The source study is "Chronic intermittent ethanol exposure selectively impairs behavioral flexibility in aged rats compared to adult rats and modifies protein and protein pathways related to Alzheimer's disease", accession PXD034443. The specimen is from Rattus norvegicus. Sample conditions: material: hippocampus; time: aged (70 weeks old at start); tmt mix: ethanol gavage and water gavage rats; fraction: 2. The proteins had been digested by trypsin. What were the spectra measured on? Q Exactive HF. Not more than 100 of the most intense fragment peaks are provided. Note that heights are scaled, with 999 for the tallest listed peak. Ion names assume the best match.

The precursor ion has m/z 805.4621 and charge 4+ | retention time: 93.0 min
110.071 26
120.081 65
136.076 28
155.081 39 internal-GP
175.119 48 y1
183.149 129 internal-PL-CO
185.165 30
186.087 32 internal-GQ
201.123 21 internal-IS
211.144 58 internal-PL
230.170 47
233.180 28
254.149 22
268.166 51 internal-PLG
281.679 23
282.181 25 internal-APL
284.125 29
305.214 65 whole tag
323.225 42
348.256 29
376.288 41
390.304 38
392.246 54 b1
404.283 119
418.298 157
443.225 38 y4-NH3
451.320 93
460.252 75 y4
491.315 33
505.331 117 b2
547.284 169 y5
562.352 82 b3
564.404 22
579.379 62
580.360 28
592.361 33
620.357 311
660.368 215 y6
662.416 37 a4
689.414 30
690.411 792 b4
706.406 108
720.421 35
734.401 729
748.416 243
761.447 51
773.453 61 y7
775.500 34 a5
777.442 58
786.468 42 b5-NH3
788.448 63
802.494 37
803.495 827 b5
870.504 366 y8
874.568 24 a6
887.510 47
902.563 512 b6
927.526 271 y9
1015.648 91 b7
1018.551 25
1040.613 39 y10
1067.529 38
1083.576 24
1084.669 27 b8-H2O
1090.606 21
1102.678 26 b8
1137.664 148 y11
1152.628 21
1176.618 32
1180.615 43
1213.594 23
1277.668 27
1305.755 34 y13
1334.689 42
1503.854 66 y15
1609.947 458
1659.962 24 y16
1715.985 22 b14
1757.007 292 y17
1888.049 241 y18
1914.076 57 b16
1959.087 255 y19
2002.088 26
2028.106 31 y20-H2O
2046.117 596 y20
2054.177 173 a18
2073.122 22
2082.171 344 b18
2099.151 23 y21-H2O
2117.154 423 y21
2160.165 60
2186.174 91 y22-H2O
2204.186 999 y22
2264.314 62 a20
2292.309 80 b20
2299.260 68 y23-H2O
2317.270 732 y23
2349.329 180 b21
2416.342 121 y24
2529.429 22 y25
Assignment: [TMTpro]-SLGQLVISASAMPRPTPAPLGPILSPTSR
Estimated probability: 99%
Modifications: a TMTpro tag on the N-terminus | Error: +0.4 ppm | Bonds covered: 24 of 28 | Protein match: Phosphatidylinositol 4,5-bisphosphate 5-phosphatase A (Inpp5j, Q9JMC1) | Position in protein: 137-165 | Species: Rattus norvegicus | Measured neutral mass: 3217.819 Da | Stretches of unproven order: P15-T16, P17-A18, P26-S28